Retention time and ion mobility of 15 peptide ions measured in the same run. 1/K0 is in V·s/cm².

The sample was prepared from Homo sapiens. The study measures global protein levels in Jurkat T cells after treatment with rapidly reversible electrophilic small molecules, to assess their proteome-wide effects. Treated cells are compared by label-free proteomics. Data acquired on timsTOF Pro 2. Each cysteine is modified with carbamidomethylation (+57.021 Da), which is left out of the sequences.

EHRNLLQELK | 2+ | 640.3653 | 24.1 min | 0.965
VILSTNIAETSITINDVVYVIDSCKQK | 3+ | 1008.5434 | 48.9 min | 1.186
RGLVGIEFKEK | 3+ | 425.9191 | 24.8 min | 0.771
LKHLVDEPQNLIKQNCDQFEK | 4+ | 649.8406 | 27.3 min | 0.925
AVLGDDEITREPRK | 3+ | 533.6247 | 20.7 min | 0.828
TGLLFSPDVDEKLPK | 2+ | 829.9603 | 35.6 min | 1.112
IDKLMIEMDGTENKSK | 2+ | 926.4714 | 26.0 min | 1.169
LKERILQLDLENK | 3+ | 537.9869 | 28.7 min | 0.795
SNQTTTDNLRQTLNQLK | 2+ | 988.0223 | 30.0 min | 1.203
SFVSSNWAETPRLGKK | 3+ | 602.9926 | 28.0 min | 0.859
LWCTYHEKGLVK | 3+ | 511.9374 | 23.3 min | 0.782
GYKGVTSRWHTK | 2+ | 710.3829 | 15.9 min | 0.987
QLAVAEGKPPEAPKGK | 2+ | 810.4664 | 18.8 min | 1.065
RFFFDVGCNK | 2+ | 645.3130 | 32.3 min | 0.938
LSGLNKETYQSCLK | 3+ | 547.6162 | 23.6 min | 0.843